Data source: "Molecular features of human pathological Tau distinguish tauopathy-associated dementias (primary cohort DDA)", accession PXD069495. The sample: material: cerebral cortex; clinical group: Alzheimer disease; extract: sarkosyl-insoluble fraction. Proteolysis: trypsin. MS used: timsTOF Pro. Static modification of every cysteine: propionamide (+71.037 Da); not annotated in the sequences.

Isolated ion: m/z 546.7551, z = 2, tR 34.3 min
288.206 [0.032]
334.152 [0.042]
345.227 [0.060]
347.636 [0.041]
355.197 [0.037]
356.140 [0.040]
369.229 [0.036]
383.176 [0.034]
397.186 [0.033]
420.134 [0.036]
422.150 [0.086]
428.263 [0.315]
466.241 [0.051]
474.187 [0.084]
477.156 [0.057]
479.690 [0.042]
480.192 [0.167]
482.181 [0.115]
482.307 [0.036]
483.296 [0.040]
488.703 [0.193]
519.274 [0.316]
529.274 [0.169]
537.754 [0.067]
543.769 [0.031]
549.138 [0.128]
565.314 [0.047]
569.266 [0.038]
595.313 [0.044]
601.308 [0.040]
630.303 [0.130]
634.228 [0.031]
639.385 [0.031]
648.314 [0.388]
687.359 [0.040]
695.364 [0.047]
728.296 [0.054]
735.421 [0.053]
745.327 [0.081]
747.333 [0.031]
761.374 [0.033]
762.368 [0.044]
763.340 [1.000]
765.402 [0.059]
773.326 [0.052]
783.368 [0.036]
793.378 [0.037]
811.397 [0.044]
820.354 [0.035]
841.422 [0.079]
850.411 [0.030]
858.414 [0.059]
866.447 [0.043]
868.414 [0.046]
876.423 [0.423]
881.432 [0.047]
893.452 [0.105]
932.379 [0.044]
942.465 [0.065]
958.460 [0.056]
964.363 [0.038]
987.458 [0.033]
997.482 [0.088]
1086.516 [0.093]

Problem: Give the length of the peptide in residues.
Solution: Residues: 9.

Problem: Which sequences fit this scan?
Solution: DTLDECGLR
Est. probability: 0.99

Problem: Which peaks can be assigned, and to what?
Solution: y2 (288.206), y3 (345.227), y4 (519.274), precursor-H2O²⁺ (537.754), y5-H2O (630.303), y5 (648.314), y6-H2O (745.327), y6 (763.340), y7-H2O (858.414), y7 (876.423)

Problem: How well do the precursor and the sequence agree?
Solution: Since the calculated m/z is 546.7531, the error works out to +3.6 ppm.

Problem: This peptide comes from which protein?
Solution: DmX-like protein 2 (DMXL2, Q8TDJ6), residues 1560 to 1568.

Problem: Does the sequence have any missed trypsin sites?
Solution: Zero.